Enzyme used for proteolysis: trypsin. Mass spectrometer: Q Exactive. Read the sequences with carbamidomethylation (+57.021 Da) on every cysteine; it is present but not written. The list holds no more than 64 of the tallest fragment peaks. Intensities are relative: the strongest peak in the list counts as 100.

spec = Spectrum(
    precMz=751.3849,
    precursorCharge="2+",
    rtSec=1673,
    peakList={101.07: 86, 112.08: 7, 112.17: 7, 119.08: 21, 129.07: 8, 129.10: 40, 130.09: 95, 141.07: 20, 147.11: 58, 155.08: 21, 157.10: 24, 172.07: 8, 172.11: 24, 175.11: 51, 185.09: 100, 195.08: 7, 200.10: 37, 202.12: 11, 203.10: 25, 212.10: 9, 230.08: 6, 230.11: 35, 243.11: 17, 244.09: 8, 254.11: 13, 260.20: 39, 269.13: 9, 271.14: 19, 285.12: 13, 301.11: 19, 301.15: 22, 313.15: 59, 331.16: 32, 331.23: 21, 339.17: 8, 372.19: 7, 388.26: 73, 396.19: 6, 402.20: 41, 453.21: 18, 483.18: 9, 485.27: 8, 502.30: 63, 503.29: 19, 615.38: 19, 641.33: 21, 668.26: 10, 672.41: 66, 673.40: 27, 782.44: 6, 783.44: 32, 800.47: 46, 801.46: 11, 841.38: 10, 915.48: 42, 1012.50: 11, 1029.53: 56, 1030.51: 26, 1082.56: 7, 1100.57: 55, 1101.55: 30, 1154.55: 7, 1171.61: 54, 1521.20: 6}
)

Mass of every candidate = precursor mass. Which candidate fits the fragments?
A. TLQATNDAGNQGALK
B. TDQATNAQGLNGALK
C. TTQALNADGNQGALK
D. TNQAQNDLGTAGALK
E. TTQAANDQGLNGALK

TTQAANDQGLNGALK (E).

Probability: 99%
Fragment annotation: 129.07 = int(GA); 129.10 = y1-H2O; 130.09 = y1-NH3; 147.11 = y1; 172.07 = int(NG); 172.11 = int(QA-CO); 175.11 = a2; 185.09 = b2-H2O; 200.10 = int(QA); 202.12 = int(TQ-CO); 203.10 = b2; 212.10 = int(TQ-H2O); 230.08 = int(ND); 230.11 = int(TQ); 243.11 = int(NGA); 244.09 = int(DQ); 260.20 = y2; 271.14 = int(QAA); 301.11 = int(AND); 301.15 = int(TQA); 313.15 = b3-H2O; 331.16 = b3; 331.23 = y3; 372.19 = int(TQAA); 388.26 = y4; 402.20 = b4; 485.27 = y5-NH3; 502.30 = y5; 615.38 = y6; 641.33 = y13-H2O(2+); 672.41 = y7; 783.44 = y8-NH3; 800.47 = y8; 915.48 = y9; 1012.50 = y10-NH3; 1029.53 = y10; 1082.56 = y11-H2O; 1100.57 = y11; 1171.61 = y12